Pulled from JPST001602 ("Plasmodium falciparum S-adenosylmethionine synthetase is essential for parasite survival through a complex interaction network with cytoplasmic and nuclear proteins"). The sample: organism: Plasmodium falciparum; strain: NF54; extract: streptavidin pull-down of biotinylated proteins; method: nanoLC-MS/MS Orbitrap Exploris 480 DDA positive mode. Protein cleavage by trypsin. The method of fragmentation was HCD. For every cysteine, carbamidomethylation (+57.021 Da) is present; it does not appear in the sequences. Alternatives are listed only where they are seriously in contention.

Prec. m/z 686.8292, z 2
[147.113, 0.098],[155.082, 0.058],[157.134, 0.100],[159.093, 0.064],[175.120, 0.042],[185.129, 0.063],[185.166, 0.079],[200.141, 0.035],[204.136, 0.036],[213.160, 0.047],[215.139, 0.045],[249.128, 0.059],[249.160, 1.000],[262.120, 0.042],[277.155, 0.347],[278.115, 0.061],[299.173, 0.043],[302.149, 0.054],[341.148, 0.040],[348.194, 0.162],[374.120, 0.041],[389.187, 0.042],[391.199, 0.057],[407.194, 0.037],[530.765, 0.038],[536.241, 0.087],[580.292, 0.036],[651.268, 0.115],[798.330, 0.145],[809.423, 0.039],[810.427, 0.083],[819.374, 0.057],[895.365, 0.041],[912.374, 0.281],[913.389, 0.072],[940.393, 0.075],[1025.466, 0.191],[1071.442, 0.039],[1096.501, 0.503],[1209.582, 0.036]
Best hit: YIALNFDEEMK
Estimated probability: 99%
Modified residues: none | Molecular formula: C62H93N13O20S | Theoretical neutral mass: 1371.6381 Da | Error: +4.2 ppm | Matched intensity: 75% | Bond coverage: 9 of 10 | Peptide ends: one end was not made by the enzyme | Order not shown by the fragments: E9-M10
Fragment annotation:
[147.113, 0.098] "y1",[155.082, 0.058] "?",[157.134, 0.100] "IA-CO internal",[159.093, 0.064] "?",[175.120, 0.042] "?",[185.129, 0.063] "IA internal",[185.166, 0.079] "?",[200.141, 0.035] "?",[204.136, 0.036] "?",[213.160, 0.047] "?",[215.139, 0.045] "?",[249.128, 0.059] "?",[249.160, 1.000] "a2",[262.120, 0.042] "NF internal",[277.155, 0.347] "b2",[278.115, 0.061] "?",[299.173, 0.043] "ALN internal",[302.149, 0.054] "?",[341.148, 0.040] "?",[348.194, 0.162] "b3",[374.120, 0.041] "DEE internal",[389.187, 0.042] "y3-H2O",[391.199, 0.057] "?",[407.194, 0.037] "y3",[530.765, 0.038] "?",[536.241, 0.087] "y4",[580.292, 0.036] "?",[651.268, 0.115] "y5",[798.330, 0.145] "y6",[809.423, 0.039] "?",[810.427, 0.083] "?",[819.374, 0.057] "?",[895.365, 0.041] "y7-NH3",[912.374, 0.281] "y7",[913.389, 0.072] "?",[940.393, 0.075] "?",[1025.466, 0.191] "y8",[1071.442, 0.039] "?",[1096.501, 0.503] "y9",[1209.582, 0.036] "y10"